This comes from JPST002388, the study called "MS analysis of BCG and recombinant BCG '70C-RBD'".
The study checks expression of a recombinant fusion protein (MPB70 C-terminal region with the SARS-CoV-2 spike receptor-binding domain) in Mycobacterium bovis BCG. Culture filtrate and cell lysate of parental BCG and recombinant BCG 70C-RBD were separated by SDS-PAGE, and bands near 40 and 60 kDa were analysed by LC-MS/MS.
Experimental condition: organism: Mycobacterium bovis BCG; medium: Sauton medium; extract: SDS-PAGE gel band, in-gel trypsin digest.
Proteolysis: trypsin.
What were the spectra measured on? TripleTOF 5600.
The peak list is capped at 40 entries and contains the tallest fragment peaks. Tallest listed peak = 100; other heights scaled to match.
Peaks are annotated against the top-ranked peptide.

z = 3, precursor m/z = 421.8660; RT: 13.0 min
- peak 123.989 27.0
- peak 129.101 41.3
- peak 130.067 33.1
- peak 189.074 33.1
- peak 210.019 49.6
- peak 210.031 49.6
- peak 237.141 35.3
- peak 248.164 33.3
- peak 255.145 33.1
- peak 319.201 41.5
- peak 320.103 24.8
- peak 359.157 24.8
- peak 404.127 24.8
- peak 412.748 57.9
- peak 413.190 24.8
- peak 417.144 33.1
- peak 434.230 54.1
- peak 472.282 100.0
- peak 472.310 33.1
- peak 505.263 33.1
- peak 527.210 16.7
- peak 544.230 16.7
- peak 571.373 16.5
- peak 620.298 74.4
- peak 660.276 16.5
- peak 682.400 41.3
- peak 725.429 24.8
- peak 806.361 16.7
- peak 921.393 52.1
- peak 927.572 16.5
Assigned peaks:
y2 +TK 248.16
y3 +A 319.20
y4 +D 434.23
y5 +A 505.26
y6 +D 620.30
y7 +W 806.36
y8 +D 921.39
DWD internal 417.14
Suggested sequence: VDKDWDADATK
Estimated confidence: 99%
Precursor error: -1.4 ppm
Explained intensity: 31%
Bonds covered: 7 of 10
Measured neutral mass: 1262.576 Da
Order not shown by the fragments: V1-K3, T10-K11